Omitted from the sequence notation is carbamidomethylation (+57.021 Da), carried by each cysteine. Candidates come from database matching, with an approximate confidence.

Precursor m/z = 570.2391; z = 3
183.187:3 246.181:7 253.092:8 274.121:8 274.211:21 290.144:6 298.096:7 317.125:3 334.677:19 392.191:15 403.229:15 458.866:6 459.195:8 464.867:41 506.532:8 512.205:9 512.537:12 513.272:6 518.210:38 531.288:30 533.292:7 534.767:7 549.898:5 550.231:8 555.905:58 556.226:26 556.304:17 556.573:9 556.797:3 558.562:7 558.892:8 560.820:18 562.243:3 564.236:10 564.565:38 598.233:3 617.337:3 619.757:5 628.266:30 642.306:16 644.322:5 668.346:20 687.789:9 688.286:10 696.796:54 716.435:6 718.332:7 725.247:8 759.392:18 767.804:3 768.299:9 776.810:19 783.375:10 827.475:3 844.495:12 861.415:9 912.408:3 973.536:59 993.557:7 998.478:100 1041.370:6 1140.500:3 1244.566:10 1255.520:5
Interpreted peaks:
696.796: y11^2
464.867: y11^3
518.210: y12^3
564.565: precursor-NH3^3
628.266: y10^2
531.288: y4
668.346: y5
334.677: y5^2
776.810: y12^2
403.229: y3
392.191: y6^2
688.286: y11-NH3^2
783.375: y6
564.236: precursor-H2O^3
768.299: y12-NH3^2
687.789: y11-H2O^2
513.272: y4-H2O
290.144: y2
1041.370: b8
619.757: y10-NH3^2
1255.520: y10
1140.500: y9
767.804: b12^2
562.243: y9-NH3^2
912.408: y7
317.125: b2
Peptide matches:
- [Carbamyl]-LCHDNNEDHQLDR - very high
Calculated monoisotopic mass: 1707.7019 Da
Explained intensity: 43%
Organism: Homo sapiens
Observed mass: 1707.695 Da

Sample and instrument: Species sampled: Homo sapiens. Experimental condition: strain: BT-474; material: cultured breast cancer cells; extract: full proteome, hydrophilic strong anion exchange fractionation; fraction: 18. Proteolysis: trypsin. The fragments were produced by HCD.